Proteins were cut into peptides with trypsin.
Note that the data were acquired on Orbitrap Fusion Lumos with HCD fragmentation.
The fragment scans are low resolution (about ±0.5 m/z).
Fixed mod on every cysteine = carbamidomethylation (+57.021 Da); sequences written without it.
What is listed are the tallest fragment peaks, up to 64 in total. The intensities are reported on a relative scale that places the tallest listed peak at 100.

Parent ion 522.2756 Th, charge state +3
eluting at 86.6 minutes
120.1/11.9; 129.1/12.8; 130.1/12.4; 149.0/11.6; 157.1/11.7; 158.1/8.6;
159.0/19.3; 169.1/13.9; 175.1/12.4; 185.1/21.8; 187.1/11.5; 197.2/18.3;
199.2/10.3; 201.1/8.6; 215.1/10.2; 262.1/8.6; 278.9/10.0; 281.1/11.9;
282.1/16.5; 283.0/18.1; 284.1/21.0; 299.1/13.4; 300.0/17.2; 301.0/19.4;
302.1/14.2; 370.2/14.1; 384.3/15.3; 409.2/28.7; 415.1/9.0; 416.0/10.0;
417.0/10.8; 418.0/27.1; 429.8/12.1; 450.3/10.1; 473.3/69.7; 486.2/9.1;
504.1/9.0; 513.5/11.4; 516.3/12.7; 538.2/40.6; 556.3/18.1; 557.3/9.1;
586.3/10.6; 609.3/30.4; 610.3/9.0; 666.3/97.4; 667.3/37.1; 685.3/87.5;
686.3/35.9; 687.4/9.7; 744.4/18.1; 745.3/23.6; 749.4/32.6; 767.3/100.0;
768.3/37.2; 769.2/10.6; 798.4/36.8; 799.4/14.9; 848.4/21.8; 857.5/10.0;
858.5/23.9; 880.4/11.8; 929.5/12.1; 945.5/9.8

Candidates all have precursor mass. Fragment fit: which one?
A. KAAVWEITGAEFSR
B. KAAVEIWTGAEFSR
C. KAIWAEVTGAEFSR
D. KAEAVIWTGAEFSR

Option A, KAAVWEITGAEFSR. How many b and y ions match? 15 for A, 11 for B, 11 for C and 11 for D.

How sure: 0.98
Annotation: 120.1 -> imm. F, 157.1 -> y1-H2O, 159.0 -> imm. W, 175.1 -> y1, 262.1 -> y2, 370.2 -> b4, 384.3 -> y7²⁺, 409.2 -> y3, 450.3 -> b8²⁺, 516.3 -> p-H2O³⁺, 538.2 -> y4, 556.3 -> b5, 609.3 -> y5, 610.3 -> y5+i, 666.3 -> y6, 667.3 -> y6+i, 685.3 -> b6, 686.3 -> b6+i, 767.3 -> y7, 768.3 -> y7+i, 798.4 -> b7, 799.4 -> b7+i, 880.4 -> y8